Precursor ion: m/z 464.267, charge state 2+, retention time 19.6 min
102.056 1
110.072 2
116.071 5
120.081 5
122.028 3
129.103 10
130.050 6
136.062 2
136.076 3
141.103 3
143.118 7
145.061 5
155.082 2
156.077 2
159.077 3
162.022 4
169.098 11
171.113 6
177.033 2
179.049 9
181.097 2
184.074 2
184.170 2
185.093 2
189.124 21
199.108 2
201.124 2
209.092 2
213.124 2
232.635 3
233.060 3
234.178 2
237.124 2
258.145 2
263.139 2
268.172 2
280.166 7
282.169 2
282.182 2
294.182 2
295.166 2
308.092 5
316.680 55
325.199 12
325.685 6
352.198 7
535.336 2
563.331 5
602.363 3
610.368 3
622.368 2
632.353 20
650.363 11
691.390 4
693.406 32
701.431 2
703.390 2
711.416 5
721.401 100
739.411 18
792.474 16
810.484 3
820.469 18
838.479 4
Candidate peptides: {"EPVRVSAVA": "high, 99%"}
PTMs: none
Monoisotopic mass: 926.5185 Da
Share of listed intensity explained: 44%
Backbone bonds with an ion: 4 of 8
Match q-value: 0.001
Taxon: Mus musculus
Residues whose order the peaks leave open: E1-P2, R4-A7
What each peak is:
721.401: b7-H2O
189.124: y2
820.469: b8-H2O
739.411: b7
650.363: b6-H2O
325.685: b6-H2O(2+)
171.113: y2-H2O
711.416: a7
563.331: b5-H2O
838.479: b8
810.484: a8
602.363: y6
610.368: int(PVRVSA)
232.635: b4-H2O(2+)
209.092: b2-H2O
701.431: y7
282.169: b5-H2O(2+)
199.108: a2
258.145: int(VSA)
102.056: a1

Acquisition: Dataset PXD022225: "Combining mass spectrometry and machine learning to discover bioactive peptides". organism=Mus musculus. Recorded for this sample: material: liver; strain: C57BL/KS; genotype: Lepr db/+; health: lean control; time: age 15 weeks. Digestion enzyme: none used. Fragmentation technique: HCD.